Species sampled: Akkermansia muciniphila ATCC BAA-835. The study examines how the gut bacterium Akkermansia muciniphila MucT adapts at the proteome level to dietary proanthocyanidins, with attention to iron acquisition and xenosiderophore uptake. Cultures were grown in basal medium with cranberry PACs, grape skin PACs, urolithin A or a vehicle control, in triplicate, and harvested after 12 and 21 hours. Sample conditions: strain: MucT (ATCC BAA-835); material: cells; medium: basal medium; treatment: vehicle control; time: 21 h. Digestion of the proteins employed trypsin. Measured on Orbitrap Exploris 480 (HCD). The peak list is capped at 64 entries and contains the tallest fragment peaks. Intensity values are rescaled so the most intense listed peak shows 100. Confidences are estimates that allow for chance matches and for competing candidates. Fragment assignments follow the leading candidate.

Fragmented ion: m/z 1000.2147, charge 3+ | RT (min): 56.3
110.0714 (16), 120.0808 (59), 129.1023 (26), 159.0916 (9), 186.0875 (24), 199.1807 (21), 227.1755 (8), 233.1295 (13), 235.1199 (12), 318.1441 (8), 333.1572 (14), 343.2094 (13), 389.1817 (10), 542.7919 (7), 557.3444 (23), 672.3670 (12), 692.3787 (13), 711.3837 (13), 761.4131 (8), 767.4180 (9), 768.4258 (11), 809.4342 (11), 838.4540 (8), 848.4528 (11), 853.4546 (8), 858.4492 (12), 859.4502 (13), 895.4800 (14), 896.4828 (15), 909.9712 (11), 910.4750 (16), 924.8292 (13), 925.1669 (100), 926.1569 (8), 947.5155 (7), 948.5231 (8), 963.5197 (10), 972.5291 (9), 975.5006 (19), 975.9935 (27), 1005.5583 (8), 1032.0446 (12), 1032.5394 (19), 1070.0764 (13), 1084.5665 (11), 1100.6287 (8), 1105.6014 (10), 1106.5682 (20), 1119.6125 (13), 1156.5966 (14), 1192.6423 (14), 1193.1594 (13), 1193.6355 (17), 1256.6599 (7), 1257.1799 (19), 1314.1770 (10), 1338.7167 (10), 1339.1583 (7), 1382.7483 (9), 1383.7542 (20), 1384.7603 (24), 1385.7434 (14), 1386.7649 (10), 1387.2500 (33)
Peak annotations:
| m/z | ion |
|---|---|
| 761.4131 | y6 |
| 848.4528 | y7 +S |
| 947.5155 | y8 +V |
| 1084.5665 | y9 +H |
| 542.7919 | y9++ |
| 948.5231 | y17++ |
| 1192.6423 | y21++ |
| 1256.6599 | y23++ +GA |
| 227.1755 | b2 +LL |
| 1119.6125 | b21++ |
| 129.1023 | y1-H2O |
| 972.5291 | b9-H2O |
| 672.3670 | b12-NH3++ |
| 199.1807 | a2 |
| 318.1441 | internal PYG |
| 389.1817 | internal PYGA |
| 110.0714 | immonium H |
| 120.0808 | immonium F |
| 159.0916 | immonium W |
Candidate sequences:
1. LLPYGAFVELEKGVEGLVHVSELSWVK, probability 0.90
Chemical formula: C142H220N32O39; Error: +0.2 ppm; Backbone bonds with an ion: 8 of 26; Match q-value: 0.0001; Protein match: 30S ribosomal protein S1 (Amuc_0247, B2UME1); Protein's organism: Akkermansia muciniphila; Residues the ladder does not order: P3-Y4, G5-A6, F7-L10, E11-V18, E22-K27